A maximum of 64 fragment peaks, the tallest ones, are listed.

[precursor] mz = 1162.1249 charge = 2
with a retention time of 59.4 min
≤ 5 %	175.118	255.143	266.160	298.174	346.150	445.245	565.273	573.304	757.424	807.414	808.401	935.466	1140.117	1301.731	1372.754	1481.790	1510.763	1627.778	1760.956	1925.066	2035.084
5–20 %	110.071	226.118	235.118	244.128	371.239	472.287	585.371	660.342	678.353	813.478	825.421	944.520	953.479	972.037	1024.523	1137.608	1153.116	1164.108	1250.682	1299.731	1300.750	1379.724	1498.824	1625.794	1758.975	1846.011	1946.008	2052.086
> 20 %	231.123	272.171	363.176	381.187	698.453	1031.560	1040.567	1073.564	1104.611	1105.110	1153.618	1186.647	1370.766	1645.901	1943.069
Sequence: DKHPSLFQALLEMDLLTVPR (99%)
PTMs: none
Elemental formula: C105H171N27O30S
Error: -2.3 ppm
Intensity explained: 89%
Source protein: Protein sel-1 homolog 3 (SEL1L3, Q68CR1)
Residues: 505-524
Protein's organism: Homo sapiens
Order not fixed by the main ion series: none
Fragment assignments:
ion	m/z
imm. H	110.071
y1+	175.118
b2-H2O+	226.118
internal HP	235.118
b2+	244.128
y2-NH3+	255.143
internal KH	266.160
y2+	272.171
internal PSL	298.174
b3-H2O+	363.176
y3+	371.239
b3+	381.187
internal PSLF	445.245
y4+	472.287
b5+	565.273
internal PSLFQ	573.304
y5+	585.371
b6-H2O+	660.342
b6+	678.353
y6+	698.453
b7-H2O+	807.414
b7-NH3+	808.401
y7+	813.478
b7+	825.421
b8-H2O+	935.466
y8+	944.520
b8+	953.479
y17++	972.037
b9+	1024.523
y18-H2O++	1031.560
y18++	1040.567
y9+	1073.564
y19++	1104.611
y19++ M+1	1105.110
b10+	1137.608
precursor-H2O++	1153.116
precursor-NH3++	1153.618
y10+	1186.647
b11+	1250.682
y11+	1299.731
y12+	1370.766
b12+	1379.724
y13-NH3+	1481.790
y13+	1498.824
b13+	1510.763
b14+	1625.794
y14+	1645.901
y15+	1758.975
y16+	1846.011
y17-H2O+	1925.066
y17+	1943.069
b18+	2052.086

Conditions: The sample originates from Homo sapiens. Proteolysis: trypsin. Fragmentation type: HCD.